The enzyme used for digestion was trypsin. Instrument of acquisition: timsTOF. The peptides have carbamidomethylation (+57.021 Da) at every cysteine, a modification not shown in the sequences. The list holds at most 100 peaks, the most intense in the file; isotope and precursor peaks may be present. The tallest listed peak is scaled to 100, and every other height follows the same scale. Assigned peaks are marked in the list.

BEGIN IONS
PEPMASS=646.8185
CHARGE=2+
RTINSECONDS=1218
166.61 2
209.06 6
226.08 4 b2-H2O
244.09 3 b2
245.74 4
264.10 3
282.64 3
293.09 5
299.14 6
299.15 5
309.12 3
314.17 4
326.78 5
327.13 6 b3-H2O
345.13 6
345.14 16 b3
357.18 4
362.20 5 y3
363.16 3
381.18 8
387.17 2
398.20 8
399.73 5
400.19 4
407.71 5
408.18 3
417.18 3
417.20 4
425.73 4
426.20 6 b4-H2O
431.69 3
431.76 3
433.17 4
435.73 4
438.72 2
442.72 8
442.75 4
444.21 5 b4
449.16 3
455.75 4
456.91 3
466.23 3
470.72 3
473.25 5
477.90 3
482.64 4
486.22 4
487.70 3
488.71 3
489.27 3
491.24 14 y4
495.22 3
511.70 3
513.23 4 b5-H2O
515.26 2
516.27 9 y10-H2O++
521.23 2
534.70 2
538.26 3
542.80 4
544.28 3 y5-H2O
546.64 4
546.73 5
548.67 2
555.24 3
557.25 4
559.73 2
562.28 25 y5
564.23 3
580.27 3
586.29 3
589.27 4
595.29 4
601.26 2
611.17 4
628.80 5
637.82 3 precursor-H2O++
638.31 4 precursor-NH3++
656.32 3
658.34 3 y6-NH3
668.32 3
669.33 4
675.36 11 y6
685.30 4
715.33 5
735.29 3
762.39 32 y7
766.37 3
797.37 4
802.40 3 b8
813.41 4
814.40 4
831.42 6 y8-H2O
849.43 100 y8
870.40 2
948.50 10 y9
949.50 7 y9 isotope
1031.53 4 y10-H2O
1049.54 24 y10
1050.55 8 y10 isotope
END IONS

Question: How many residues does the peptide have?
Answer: The peptide is 12 residues long.

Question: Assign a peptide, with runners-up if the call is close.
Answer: {"ENTVSSLAESQK": "99%"}